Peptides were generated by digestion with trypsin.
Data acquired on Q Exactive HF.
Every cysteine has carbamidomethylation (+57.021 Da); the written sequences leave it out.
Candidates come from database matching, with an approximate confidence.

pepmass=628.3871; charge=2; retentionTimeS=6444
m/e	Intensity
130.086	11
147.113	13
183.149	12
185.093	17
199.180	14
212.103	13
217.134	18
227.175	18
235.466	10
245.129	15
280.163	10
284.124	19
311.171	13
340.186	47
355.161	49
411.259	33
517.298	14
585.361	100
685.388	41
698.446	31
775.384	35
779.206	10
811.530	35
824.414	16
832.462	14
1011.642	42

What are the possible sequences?
FPSILLPIEVK
P(correct): 0.99

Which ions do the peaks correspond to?
y5+	585.361
int(PIE)	340.186
y9+	1011.642
y7+	811.530
int(PSIL)	411.259
y6+	698.446
a2+	217.134
int(IL)	227.175
int(PS)	185.093
b2+	245.129
int(IL-CO)	199.180
y1+	147.113
y1-NH3+	130.086

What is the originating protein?
Peroxygenase 4 (KK1_046924, A0A151QQ25), residues 67 to 77.

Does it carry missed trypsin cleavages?
The peptide contains none.

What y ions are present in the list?
y1, y5, y6, y7 and y9.